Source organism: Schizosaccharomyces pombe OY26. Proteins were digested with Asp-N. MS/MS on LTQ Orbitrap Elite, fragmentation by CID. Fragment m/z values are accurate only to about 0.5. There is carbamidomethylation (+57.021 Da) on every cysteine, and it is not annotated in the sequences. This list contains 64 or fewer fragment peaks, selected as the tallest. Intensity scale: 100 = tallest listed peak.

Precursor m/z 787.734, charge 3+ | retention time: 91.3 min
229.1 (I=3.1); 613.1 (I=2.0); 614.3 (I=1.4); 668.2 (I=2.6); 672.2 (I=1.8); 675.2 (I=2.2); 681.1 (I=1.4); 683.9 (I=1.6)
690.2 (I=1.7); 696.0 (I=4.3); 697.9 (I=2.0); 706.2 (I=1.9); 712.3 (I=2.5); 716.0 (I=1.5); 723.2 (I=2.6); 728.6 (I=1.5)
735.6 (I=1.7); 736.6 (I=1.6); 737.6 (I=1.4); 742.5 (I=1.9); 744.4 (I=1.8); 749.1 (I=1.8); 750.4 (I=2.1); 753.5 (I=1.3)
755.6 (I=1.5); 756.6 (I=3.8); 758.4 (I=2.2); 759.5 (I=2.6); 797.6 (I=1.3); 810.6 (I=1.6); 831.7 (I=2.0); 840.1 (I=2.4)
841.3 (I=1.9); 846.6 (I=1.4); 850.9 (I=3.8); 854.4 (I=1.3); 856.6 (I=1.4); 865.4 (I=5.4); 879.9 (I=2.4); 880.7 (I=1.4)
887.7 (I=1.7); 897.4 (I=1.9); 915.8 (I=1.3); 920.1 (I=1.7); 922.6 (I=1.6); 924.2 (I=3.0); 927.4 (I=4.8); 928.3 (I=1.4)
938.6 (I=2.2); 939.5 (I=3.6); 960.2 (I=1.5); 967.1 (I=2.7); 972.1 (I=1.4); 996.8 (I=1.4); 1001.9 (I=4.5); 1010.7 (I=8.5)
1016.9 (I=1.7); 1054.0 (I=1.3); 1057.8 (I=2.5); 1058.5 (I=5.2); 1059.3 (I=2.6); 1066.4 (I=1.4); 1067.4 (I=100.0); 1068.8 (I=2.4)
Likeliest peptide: DALRANGCEINYLEKQGSLPL [90%]
Modifications: only the fixed ones
Molecular formula: C101H165N29O34S
Calculated monoisotopic mass: 2360.1794 Da
Bonds covered: 4 of 20
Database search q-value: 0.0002
Taxon: Schizosaccharomyces pombe
Identified fragments:
b19^2 1067.4
b18^2 1010.7
y2 229.1
b17^2 967.1
b16^2 938.6